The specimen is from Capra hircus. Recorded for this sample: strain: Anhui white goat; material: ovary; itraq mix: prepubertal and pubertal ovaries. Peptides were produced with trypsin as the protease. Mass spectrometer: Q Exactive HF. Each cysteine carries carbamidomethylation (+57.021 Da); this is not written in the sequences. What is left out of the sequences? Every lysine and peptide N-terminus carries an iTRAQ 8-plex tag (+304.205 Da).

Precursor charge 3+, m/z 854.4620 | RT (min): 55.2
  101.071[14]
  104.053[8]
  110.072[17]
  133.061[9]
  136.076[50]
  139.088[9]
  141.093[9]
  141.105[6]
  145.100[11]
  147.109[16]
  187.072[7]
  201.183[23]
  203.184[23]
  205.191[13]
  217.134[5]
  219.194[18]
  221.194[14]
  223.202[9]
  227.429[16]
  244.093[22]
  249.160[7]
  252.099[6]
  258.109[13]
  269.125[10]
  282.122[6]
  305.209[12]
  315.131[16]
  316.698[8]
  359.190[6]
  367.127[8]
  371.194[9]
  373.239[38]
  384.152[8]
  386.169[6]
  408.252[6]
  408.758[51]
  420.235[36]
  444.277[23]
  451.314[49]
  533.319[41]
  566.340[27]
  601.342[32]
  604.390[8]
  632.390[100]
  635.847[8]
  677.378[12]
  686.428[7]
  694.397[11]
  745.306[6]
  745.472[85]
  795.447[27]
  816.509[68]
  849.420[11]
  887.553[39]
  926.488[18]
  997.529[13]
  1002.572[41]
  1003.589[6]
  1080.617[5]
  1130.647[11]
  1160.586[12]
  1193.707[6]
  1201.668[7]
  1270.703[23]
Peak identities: y1 451.31; y2 566.34; y3 694.40; y4 795.45; y5 926.49; y6 997.53; y7 1160.59; b1 420.24; b2 533.32; b3 632.39; b4 745.47; b5 816.51; b6 887.55; b7 1002.57; b9 1201.67; y3-NH3 677.38; b10-H2O 1270.70; a3 604.39; int(AD) 187.07; int(DQ) 244.09; int(AAD) 258.11; immonium Q 101.07; immonium M 104.05; immonium Y 136.08; whole tag 305.21
Possible identities:
1. DLVLAADQASLYAMTQDK, very strong, 99%
Modifications: only the fixed ones
Elemental formula: C98[13C]14H185N27[15N]2O36S
Theoretical neutral mass: 2560.3668 Da
Precursor error: -1.0 ppm
Matched intensity: 60%